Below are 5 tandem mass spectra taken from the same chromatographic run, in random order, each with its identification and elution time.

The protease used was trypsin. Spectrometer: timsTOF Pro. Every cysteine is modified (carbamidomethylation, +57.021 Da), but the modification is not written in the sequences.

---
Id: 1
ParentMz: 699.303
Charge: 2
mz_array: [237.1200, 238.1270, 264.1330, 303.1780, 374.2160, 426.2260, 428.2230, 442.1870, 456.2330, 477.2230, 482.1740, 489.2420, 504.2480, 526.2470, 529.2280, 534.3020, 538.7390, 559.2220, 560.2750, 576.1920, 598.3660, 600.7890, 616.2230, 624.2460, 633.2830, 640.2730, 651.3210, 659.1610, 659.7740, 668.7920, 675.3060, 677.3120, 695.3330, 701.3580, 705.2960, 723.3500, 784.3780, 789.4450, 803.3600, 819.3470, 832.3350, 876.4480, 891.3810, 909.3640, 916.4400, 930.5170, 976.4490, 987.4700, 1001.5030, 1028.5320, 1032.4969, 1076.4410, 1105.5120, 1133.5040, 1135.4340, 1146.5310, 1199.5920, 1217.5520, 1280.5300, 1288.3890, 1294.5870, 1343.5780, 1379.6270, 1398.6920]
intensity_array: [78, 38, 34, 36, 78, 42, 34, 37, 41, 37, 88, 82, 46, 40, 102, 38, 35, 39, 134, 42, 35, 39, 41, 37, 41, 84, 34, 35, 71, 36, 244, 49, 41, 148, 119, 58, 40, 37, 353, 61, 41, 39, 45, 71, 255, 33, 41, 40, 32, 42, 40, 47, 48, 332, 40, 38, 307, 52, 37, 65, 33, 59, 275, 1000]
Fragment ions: y(2) 303.18, y(3) 374.22, y(4) 489.24, y(5) 560.28, y(6) 675.31, y(7) 803.36, y(8) 916.44, y(9) 2+ 538.74, y(10) 1133.50, b(4) 482.17, b(8) 909.36, y(11)-NH3 2+ 640.27, b(6)-H2O 705.30, b(8)-H2O 891.38, a(2) 237.12
Assignment: TYGCIQDADAQR [99%]
Retention time: 10.6 min

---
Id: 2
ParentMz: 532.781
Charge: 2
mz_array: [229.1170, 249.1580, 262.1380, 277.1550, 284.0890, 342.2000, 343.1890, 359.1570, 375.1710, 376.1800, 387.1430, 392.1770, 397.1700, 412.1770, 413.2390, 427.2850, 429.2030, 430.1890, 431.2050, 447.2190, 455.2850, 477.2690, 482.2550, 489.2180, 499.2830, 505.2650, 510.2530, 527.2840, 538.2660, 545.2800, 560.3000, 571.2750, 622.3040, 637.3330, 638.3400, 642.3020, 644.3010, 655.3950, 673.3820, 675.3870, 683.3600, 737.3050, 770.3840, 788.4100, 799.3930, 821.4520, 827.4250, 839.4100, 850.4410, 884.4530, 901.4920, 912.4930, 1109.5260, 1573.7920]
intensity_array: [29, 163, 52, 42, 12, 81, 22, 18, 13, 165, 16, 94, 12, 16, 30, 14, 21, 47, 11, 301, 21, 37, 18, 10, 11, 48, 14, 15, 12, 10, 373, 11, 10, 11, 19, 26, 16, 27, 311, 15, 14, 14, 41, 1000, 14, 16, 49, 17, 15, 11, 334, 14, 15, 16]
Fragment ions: y(2) 262.14, y(3) 376.18, y(4) 447.22, y(5) 560.30, y(6) 673.38, y(7) 788.41, y(8) 901.49, b(2) 277.16, b(3) 392.18, b(4) 505.27, y(3)-NH3 359.16, y(4)-H2O 429.20, y(4)-NH3 430.19, a(2) 249.16, a(4) 477.27, LD internal 229.12, LDL internal 342.20, DLIA internal 413.24, LDLI internal 455.29
Assignment: YLDLIANDK [99%]
Retention time: 17.4 min

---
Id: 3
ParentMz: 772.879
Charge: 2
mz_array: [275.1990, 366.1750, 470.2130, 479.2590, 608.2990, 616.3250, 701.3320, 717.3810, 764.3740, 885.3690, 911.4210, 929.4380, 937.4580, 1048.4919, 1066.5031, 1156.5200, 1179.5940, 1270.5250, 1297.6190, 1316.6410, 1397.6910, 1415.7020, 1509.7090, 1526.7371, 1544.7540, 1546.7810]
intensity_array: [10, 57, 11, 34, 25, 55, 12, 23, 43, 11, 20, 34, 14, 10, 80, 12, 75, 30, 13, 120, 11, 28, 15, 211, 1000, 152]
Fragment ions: y(5) 616.33, y(6) 717.38, y(8) 937.46, y(9) 1066.50, y(10) 1179.59, y(11) 1316.64, y(12) 1415.70, b(3) 366.18, b(4) 479.26, b(5) 608.30, b(8) 929.44, y(9)-H2O 1048.49, y(12)-H2O 1397.69, b(8)-H2O 911.42, precursor-NH3 2+ 764.37, precursor 1544.75
Assignment: EVHIEGYTPEDKK [99%]
Retention time: 10.2 min

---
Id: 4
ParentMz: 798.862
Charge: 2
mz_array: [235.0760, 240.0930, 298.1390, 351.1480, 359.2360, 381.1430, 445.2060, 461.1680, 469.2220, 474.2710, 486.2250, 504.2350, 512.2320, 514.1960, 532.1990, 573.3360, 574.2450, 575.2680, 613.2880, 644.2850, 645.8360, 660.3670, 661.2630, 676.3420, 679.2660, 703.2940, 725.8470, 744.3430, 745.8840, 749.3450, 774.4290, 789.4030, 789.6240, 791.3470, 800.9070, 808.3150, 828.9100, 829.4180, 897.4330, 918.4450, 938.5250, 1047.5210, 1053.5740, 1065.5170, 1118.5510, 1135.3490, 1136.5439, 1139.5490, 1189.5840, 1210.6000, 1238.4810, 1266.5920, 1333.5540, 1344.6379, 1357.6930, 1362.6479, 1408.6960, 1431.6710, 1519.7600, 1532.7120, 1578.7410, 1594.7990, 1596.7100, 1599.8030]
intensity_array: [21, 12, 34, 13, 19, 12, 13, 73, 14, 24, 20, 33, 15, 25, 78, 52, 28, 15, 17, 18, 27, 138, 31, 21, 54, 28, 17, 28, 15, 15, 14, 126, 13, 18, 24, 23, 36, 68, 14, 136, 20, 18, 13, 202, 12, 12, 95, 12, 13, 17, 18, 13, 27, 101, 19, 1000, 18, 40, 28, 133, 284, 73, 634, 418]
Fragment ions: y(3) 359.24, y(4) 474.27, y(5) 573.34, y(6) 660.37, y(7) 789.40, y(8) 918.45, y(9) 1065.52, y(10) 1136.54, y(12) 1362.65, b(2) 235.08, b(4) 461.17, b(5) 532.20, b(6) 679.27, b(7) 808.32, b(11) 1238.48, y(9)-H2O 1047.52, y(10)-H2O 1118.55, y(12)-H2O 1344.64, y(13)-H2O 1431.67, b(5)-H2O 514.20, b(6)-H2O 661.26, precursor 1596.71, PEA internal 298.14, PEAF internal 445.21, PEAFE internal 574.25, PEAFEE internal 703.29
Assignment: M(+15.99)SPEAFEESVDAIR [99%]
Retention time: 19.1 min

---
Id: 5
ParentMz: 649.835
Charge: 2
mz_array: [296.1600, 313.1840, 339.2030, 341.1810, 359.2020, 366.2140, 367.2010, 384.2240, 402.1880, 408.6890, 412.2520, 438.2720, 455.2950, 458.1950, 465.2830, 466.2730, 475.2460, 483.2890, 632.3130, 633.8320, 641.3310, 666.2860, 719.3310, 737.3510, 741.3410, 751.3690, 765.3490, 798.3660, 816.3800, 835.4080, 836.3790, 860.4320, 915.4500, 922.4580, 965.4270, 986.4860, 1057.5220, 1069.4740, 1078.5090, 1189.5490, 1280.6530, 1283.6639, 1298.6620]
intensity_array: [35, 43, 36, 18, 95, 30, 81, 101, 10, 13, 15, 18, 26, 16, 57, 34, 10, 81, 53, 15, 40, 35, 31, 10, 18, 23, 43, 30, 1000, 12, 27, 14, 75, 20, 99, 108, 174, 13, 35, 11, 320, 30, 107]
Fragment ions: y(3) 359.20, y(7) 719.33, y(8) 816.38, y(8) 2+ 408.69, y(9) 915.45, y(10) 986.49, y(11) 1057.52, b(3) 313.18, b(4) 384.22, b(5) 483.29, y(8)-H2O 798.37, b(3)-NH3 296.16, b(4)-H2O 366.21, b(4)-NH3 367.20, b(5)-H2O 465.28, b(10)-H2O 922.46, a(5) 455.30, precursor-NH3 2+ 641.33, precursor 1298.66, AAVP internal 339.20
Assignment: QLAAVPSSADPSR [99%]
Retention time: 12.4 min